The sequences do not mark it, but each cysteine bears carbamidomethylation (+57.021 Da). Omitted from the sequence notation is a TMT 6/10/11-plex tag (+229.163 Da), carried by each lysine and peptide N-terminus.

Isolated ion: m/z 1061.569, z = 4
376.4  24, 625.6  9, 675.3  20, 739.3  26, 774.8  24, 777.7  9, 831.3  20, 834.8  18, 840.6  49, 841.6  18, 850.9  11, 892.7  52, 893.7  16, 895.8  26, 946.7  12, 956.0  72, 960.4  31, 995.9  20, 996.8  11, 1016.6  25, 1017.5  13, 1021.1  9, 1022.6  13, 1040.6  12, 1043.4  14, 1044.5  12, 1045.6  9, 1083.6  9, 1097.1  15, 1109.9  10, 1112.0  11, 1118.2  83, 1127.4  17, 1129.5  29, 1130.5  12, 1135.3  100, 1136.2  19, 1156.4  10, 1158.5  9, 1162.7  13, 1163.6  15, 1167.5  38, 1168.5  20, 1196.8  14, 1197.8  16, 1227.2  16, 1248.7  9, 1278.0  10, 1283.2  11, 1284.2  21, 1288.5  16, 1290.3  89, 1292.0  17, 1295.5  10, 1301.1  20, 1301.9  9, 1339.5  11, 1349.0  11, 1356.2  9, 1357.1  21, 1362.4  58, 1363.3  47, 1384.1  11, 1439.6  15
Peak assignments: 376.4 y1 +K | 840.6 y4 +WYD | 1083.6 y6 +QD | 1196.8 y7 +I | 834.8 y9 2+ +NK | 1127.4 y14 2+ | 1162.7 y15 2+ +A | 1227.2 y16 2+ +E | 1292.0 y17 2+ +E | 1384.1 y19 2+ +AL | 1248.7 y25 3+ | 892.7 b6 | 625.6 b7 2+ +K | 1349.0 b8 +V | 675.3 b8 2+ | 1167.5 b17 2+ | 1135.3 b24 3+ | 1290.3 b27 3+ +WYD | 777.7 b5 or y8 2+ | 1118.2 y22 3+ or y14-H2O 2+ | 841.6 y4 13C | 893.7 b6 13C
Possible sequences:
* LASYLDKVQ(+0.98)ALEEANNDLENKIQDWYDK, probability 0.50
* LASYLDKVQALEEANNDLEN(+0.98)KIQDWYDK, probability 0.10
* LASYLDKVQALEEANNDLENKIQDWYDK selected as M+1, probability 0.10
Observed mass: 4242.247 Da

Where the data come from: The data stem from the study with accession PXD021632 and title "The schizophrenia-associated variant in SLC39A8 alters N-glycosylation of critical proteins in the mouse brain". This one is from Mus musculus. Recorded for this sample: material: cerebral cortex; time: adult; extract: N-glycopeptides (HILIC and multi-lectin enrichment, PNGase F deglycosylated); fraction: 13. The digesting enzyme was trypsin. Which instrument and fragmentation? Orbitrap Fusion Lumos and CID. Expect fragment mass errors of up to 0.5 m/z.